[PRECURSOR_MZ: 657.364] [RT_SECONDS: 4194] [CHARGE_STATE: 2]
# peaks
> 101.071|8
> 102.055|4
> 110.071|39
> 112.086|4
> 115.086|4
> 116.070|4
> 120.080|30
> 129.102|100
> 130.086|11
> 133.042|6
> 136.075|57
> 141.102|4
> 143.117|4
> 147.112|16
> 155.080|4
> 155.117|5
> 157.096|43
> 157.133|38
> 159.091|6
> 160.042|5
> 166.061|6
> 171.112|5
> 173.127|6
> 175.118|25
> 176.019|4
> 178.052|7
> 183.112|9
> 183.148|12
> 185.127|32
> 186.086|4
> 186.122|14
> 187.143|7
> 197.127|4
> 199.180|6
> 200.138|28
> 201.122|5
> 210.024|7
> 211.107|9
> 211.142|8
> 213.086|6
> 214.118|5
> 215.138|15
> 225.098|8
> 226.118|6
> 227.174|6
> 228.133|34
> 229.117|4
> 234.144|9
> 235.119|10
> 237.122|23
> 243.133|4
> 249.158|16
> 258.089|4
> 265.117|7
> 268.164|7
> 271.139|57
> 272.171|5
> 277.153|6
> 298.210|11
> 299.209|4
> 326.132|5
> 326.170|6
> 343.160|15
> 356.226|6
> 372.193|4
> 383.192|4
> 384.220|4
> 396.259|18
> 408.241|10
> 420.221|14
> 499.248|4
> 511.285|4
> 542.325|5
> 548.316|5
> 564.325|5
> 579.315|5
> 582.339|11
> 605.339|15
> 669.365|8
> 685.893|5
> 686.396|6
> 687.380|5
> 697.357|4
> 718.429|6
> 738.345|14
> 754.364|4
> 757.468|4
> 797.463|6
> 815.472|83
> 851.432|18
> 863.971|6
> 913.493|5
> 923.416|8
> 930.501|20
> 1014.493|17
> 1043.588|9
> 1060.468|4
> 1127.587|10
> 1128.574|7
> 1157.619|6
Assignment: GVNLDPLGKWSK
Chance of being right: 0.99
PTMs: none; Formula: C60H96N16O17; Calculated monoisotopic mass: 1312.7139 Da; Bond coverage: 9 of 11; Protein match: 28S rRNA (cytosine-C(5))-methyltransferase (Nop2, Q922K7); Residues: 317-328; Species: Mus musculus; Order not fixed by the main ion series: G1-V2, P6-L7
Fragment ions:
ion	m/z
y1	147.112
y2	234.144
y3	420.221
y4	548.316
y5	605.339
y7	815.472
y7++	408.241
y8	930.501
y9	1043.588
y10	1157.619
y10++	579.315
b2	157.096
b3	271.139
b4	384.220
b5	499.248
y1-NH3	130.086
y7-H2O	797.463
a2	129.102
a4	356.226
internal PLG	268.164
internal LGK	299.209
internal LDP	326.170
internal NLD	343.160
internal DPLG	383.192
internal PLGK	396.259
internal PLGKW	582.339
internal PLGKWS	669.365
immonium W	159.091

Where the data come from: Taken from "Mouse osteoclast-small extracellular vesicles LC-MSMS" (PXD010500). The biological source of the sample is Mus musculus. Conditions of this sample: strain: RAW264.7; material: small extracellular vesicles from maturing osteoclasts; treatment: RANKL 100 ng/mL and M-CSF 10 ng/mL; medium: alpha-MEM with 10% FBS; extract: 100,000 g pellet, tryptic digest. Digest: trypsin. Note that the instrument was Q Exactive.